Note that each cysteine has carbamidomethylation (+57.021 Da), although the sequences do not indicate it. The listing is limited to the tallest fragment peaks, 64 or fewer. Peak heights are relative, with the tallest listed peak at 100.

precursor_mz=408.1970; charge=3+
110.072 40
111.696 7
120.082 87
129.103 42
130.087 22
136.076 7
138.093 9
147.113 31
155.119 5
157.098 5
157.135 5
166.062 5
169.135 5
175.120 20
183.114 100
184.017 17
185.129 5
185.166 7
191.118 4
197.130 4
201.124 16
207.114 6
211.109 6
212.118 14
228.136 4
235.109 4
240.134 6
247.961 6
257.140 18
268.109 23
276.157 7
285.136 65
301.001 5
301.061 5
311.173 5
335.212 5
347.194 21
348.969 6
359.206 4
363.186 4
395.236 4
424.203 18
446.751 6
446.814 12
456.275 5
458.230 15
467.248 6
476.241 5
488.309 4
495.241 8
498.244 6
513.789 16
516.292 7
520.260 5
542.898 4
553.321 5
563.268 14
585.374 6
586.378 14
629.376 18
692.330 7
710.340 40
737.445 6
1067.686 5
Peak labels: y1 +K (147.113) | y2 +E (276.157) | y3 +A (347.194) | y4 +Q(deam) (476.241) | y5 +S (563.268) | y6 +F (710.340) | y7²⁺ +H (424.203) | y1-H2O (129.103) | y1-NH3 (130.087) | y4-H2O (458.230) | y6-H2O (692.330) | b2-H2O (211.109) | b4-H2O (495.241) | a2 (201.124) | H immonium (110.072) | F immonium (120.082)
Top hit: EVFHFSQ(deam)AEK 99%
Modified residues: deamidation on Q7
Elemental formula: C56H79N13O18
Precursor mass error: +2.1 ppm
Protein match: E3 ubiquitin-protein transferase MAEA (MAEA, Q7L5Y9)
Residues: 383-392
Protein's organism: Homo sapiens

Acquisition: The material is from Homo sapiens. Proteins were proteolysed with trypsin. The peptide ions were fragmented by HCD.